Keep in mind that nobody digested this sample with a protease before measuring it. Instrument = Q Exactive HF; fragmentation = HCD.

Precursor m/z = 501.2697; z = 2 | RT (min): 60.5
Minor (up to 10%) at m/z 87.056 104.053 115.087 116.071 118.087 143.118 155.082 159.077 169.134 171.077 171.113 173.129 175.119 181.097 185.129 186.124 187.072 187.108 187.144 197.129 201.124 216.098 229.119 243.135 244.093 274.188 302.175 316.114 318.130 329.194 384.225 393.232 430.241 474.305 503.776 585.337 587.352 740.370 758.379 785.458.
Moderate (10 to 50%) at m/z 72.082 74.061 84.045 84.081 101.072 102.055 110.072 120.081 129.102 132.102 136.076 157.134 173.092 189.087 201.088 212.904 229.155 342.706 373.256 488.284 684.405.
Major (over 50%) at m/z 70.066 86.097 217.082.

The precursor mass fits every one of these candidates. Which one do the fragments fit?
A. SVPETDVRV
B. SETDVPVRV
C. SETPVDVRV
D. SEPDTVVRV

C

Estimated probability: 0.99
Marked peaks:
118.087,y1+
274.188,y2+
373.256,y3+
488.284,y4+
587.352,y5+
684.405,y6+
342.706,y6++
785.458,y7+
393.232,y7++
217.082,b2+
318.130,b3+
384.225,y7-H2O++
189.087,a2+
70.066,immonium P
72.082,immonium V
74.061,immonium T
84.045,immonium E-H2O
102.055,immonium E